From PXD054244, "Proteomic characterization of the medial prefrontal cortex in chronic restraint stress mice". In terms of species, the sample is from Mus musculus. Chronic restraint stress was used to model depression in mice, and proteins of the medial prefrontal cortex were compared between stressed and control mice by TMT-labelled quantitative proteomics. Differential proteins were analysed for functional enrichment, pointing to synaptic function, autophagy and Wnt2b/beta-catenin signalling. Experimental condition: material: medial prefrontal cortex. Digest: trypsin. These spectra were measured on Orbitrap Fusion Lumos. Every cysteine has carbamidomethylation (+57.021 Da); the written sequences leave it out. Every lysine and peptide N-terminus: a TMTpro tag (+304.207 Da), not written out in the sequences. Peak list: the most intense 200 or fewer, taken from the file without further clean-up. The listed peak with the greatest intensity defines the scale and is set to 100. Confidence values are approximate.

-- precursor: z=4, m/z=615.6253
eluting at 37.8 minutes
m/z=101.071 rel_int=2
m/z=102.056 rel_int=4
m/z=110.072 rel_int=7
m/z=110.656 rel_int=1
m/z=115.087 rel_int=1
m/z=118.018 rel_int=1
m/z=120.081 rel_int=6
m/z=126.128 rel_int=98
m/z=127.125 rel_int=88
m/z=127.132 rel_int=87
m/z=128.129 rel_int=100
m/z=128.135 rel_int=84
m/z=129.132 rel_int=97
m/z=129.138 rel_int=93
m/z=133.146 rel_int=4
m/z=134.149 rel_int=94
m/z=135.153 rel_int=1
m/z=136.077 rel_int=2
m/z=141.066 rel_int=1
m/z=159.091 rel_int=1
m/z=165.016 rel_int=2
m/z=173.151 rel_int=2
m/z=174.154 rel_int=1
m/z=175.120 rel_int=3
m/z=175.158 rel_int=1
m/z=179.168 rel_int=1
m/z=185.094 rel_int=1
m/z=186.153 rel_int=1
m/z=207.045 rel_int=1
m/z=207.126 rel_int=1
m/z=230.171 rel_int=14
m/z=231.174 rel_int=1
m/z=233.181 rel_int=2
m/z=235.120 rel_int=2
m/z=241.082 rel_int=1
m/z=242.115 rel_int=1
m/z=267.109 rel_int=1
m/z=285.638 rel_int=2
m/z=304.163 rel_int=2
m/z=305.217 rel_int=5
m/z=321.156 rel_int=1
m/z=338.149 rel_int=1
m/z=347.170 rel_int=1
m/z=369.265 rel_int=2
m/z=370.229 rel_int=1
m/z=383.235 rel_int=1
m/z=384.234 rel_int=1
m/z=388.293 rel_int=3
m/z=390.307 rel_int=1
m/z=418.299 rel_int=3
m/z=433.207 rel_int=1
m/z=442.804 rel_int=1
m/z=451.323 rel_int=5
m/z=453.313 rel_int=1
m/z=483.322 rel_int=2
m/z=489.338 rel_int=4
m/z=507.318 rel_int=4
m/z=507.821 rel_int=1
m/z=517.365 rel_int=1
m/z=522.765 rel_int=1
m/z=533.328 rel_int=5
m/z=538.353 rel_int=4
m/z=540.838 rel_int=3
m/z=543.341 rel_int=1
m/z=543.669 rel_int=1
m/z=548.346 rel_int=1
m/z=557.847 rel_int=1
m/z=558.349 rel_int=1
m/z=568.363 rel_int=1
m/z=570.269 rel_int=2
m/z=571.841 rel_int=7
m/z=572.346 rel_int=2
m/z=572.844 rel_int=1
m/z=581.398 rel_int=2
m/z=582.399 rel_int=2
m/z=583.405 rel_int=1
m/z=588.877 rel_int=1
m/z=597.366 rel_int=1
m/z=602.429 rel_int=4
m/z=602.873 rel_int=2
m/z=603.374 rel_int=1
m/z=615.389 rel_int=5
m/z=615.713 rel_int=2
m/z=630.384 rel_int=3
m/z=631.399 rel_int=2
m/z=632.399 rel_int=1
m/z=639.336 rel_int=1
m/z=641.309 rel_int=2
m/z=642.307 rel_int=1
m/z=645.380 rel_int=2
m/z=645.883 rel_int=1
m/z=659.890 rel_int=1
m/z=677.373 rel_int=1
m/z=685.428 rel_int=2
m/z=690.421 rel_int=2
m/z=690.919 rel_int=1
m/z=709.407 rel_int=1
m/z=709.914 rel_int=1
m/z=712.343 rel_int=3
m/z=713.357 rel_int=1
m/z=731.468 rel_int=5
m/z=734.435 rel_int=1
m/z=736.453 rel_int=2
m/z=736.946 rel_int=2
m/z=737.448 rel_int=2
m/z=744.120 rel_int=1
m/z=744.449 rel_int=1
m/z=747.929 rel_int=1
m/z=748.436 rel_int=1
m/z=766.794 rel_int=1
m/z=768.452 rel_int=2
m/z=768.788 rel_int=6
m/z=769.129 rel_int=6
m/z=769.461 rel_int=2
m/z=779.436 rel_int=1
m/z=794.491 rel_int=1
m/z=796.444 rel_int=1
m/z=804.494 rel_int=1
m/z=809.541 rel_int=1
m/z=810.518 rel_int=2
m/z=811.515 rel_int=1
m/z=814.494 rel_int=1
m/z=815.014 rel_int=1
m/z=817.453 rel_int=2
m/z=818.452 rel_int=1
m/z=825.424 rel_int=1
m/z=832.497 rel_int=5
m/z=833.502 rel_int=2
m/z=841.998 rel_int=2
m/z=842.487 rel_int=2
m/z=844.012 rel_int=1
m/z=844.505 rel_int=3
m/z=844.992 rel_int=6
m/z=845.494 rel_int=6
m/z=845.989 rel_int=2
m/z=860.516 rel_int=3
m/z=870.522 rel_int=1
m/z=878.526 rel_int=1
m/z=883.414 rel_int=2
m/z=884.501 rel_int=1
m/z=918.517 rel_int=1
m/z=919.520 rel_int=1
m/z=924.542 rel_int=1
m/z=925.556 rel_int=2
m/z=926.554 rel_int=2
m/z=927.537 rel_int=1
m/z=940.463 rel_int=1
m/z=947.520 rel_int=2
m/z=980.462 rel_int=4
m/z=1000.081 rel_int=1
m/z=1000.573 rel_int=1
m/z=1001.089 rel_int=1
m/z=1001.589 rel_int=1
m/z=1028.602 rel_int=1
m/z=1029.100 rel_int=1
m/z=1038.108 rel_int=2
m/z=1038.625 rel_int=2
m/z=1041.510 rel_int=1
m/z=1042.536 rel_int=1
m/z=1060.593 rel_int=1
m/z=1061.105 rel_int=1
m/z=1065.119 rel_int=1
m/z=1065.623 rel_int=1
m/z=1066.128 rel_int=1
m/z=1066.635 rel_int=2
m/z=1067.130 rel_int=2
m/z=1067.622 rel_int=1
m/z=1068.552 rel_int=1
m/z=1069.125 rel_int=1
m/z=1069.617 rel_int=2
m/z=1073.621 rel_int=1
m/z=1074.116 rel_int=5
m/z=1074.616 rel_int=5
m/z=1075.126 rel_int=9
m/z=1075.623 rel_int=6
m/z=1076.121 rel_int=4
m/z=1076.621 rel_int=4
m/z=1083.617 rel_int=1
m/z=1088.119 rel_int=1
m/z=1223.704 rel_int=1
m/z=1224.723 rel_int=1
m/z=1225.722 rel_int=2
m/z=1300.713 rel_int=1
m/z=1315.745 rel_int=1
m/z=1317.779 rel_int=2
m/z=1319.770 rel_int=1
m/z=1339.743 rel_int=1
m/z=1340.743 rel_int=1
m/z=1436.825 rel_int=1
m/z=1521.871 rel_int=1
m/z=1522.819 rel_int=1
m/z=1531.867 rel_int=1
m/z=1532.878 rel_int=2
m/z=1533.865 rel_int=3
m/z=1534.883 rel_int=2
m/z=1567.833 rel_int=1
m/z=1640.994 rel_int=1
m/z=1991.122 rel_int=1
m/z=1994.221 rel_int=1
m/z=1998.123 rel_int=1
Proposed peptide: KLDDKDFFSK
Match confidence: probable
Modified residues: only the fixed ones | Formula: C89[13C]28H187N17[15N]8O30 | Calculated mass: 2458.4578 Da | Intensity explained: 72% | Bonds covered: 8 of 9 | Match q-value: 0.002 | From protein: Copine-4 (Cpne4, Q8BLR2) | Order taken from the database: L2-D3
Assigned peaks:
120.081 → immonium F
126.128 → reporter
127.125 → reporter
127.132 → reporter
128.129 → reporter
128.135 → reporter
129.132 → reporter
129.138 → reporter
133.146 → reporter
134.149 → reporter
135.153 → reporter
305.217 → cleaved tag
369.265 → b1++
451.323 → y1+
483.322 → b3++
538.353 → y2+
540.838 → b4++
543.341 → b6+++
685.428 → y3+
690.421 → y6++
690.919 → y6++ isotope
747.929 → y7++
748.436 → y7++ isotope
796.444 → y8-H2O++
814.494 → b6++
832.497 → y4+
833.502 → y4+ isotope
947.520 → y5+
Likely interfering peptide: KFEEFQTDLAAHEER/4 at m/z 615.32, with y1+ 175.120, y2+ 304.163, y3+ 433.207, y4+ 570.269, y5+ 641.309, y6+ 712.343, y7+ 825.424, y8+ 940.463, y9+ 1041.510